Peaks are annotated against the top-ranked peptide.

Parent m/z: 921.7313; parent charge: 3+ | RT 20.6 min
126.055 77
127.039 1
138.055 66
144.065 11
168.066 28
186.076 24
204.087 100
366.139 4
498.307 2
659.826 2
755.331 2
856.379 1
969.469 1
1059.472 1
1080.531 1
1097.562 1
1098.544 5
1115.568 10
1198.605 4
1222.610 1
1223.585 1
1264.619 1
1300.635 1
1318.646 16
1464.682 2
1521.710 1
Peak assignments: 498.307 y4 | 755.331 b7 | 856.379 b8 | 969.469 b9 | 138.055 HexNAc fragment | 144.065 HexNAc fragment | 168.066 HexNAc-2H2O | 186.076 HexNAc-H2O | 204.087 HexNAc | 366.139 HexHexNAc | 659.826 Y1 2+ | 1115.568 Y0 | 1318.646 Y1 | 1464.682 Y1+Fuc | 1521.710 Y2
Rank 1: STEVSNHTLK with an N-glycan of about 1648 Da, composition not settled
Confidence: very likely
Competing matches: none found
Precursor neutral mass: 2762.172 Da

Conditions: The biological source of the sample is Mus musculus. Sample conditions: material: testis. The proteins underwent trypsin digestion. The mass spectrometer was LTQ Orbitrap Velos.